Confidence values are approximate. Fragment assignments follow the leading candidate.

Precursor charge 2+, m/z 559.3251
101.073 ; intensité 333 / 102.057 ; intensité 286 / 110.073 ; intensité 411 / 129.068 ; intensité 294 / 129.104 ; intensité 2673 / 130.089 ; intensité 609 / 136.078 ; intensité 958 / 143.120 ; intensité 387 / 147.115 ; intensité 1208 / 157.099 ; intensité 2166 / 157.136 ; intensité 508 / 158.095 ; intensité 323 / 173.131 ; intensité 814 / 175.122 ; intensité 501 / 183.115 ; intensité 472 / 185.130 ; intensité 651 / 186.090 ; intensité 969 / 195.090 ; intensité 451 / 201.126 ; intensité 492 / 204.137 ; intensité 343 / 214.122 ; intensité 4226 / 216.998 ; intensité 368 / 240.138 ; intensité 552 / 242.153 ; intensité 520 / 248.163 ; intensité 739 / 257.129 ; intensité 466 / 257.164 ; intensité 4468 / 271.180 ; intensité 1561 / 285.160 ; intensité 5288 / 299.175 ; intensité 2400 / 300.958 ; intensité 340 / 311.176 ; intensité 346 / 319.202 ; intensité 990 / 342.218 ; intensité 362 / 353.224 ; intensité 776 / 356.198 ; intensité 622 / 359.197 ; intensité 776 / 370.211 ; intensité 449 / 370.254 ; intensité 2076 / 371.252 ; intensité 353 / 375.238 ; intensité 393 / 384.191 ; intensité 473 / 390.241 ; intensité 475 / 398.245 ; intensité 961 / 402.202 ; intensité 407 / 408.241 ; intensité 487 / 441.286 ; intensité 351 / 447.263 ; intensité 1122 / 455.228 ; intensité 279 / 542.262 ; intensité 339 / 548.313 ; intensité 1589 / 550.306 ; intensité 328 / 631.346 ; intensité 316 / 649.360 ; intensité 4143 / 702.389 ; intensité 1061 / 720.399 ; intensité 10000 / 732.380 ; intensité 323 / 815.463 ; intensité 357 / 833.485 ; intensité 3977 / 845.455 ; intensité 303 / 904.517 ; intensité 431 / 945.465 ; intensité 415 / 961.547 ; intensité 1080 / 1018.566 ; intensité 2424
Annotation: y1+ 147.115; y2+ 248.163; y3+ 319.202; y4+ 390.241; y5+ 447.263; y6+ 548.313; y7+ 649.360; y8+ 720.399; y9+ 833.485; y10+ 904.517; y11+ 961.547; y12+ 1018.566; b2+ 157.099; b3+ 214.122; b4+ 285.160; b5+ 398.245; y1-NH3+ 130.089; y7-H2O+ 631.346; y8-H2O+ 702.389; y9-H2O++ 408.241; a2+ 129.104; a4+ 257.164; int GA-CO 101.073; int GA 129.068; int AI-CO 157.136; int AI 185.130; int GGA 186.090; int GAI 242.153; int GGAI 299.175
Putative peptide: VGGAIATTGAATK (prob. 99%)
Modifications: none
Precursor mass error: +19.5 ppm
Intensity explained: 75%
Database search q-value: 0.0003
Order not shown by the fragments: none

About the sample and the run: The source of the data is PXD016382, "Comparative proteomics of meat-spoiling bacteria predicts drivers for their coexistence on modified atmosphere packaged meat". Sample details: material: bacterial cells; medium: meat simulation medium; time: exponential growth phase. The proteins had been digested by trypsin. The mass spectrometer used was Q Exactive HF-X, with HCD as the fragmentation method.